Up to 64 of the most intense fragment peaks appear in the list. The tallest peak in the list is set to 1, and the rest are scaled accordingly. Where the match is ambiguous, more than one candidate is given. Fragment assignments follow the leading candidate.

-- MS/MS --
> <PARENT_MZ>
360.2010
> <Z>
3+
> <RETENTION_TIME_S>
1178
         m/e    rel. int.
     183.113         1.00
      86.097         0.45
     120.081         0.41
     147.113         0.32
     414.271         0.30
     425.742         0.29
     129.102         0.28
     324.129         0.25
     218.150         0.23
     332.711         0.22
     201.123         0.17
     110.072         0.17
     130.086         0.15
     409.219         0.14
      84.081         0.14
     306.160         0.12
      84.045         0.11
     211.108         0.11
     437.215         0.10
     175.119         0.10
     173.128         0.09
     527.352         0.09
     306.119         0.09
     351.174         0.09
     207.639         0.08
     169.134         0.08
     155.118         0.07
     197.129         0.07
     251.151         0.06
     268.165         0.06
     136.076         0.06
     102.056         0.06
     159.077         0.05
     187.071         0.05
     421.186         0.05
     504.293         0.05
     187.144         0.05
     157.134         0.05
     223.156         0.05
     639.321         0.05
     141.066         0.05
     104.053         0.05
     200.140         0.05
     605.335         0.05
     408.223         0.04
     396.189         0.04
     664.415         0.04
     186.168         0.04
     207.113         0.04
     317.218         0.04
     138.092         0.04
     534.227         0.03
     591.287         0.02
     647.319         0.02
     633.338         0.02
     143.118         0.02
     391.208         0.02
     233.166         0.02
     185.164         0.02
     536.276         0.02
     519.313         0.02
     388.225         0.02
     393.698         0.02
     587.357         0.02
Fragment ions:
84.045,imm E-H2O
84.081,imm K-NH3
86.097,imm L/I
102.056,a1+
110.072,imm H
129.102,y1-H2O+
130.086,y1-NH3+
147.113,y1+
200.140,y2-H2O+
201.123,a2+
207.639,y4++
211.108,b2-H2O+
218.150,y2+
268.165,int(PVA)
306.119,int(GEH-H2O)
317.218,y3+
324.129,int(GEH)
332.711,y6++
388.225,y7-H2O++
414.271,y4+
425.742,y8++
437.215,int(GEHI)
527.352,y5+
534.227,b5-H2O+
647.319,b6-H2O+
664.415,y6+
First choice: EVGEHIPVAK
ID confidence: 0.99
Alternatives: none
PTMs: none
Share of listed intensity explained: 54%
Bond coverage: 7 of 9
Residues whose order the peaks leave open: E1-V2, G3-E4

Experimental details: Species: Frankia alni. Recorded for this sample: strain: ACN14a. The peptides come from proteins digested with trypsin. These spectra were measured on Q Exactive HF.